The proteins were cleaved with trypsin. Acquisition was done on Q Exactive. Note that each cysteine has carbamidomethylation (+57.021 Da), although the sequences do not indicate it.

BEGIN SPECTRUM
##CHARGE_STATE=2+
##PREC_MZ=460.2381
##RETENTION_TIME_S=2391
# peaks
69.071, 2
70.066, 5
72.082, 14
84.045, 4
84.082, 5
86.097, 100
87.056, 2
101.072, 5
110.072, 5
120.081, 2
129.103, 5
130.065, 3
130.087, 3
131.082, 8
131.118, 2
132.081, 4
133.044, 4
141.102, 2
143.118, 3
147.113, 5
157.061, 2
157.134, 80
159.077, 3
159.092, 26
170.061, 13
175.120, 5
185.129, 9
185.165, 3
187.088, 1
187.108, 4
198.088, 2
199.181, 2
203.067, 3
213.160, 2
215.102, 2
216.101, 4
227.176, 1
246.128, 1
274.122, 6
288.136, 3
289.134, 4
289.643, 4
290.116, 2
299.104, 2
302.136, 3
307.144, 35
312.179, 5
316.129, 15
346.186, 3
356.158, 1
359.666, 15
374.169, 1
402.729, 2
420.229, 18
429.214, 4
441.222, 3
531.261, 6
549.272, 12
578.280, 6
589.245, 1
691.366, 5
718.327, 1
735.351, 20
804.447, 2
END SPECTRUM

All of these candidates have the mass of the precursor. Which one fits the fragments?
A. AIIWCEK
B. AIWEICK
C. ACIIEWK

Option B.

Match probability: 0.99
Assigned peaks: 84.045 Imm-E-H2O | 84.082 Imm-K-NH3 | 86.097 Imm-L/I | 129.103 y1-H2O | 130.087 y1-NH3 | 133.044 Imm-C(cam) | 147.113 y1 | 157.134 a2 | 159.092 Imm-W | 185.129 b2 | 246.128 int IC-CO | 274.122 int IC | 288.136 int WE-CO | 289.134 y2-H2O | 290.116 y2-NH3 | 307.144 y2 | 316.129 int WE | 359.666 y5-NH3++ | 420.229 y3 | 429.214 int IWE | 531.261 y4-H2O | 549.272 y4 | 589.245 int WEIC | 718.327 y5-NH3 | 735.351 y5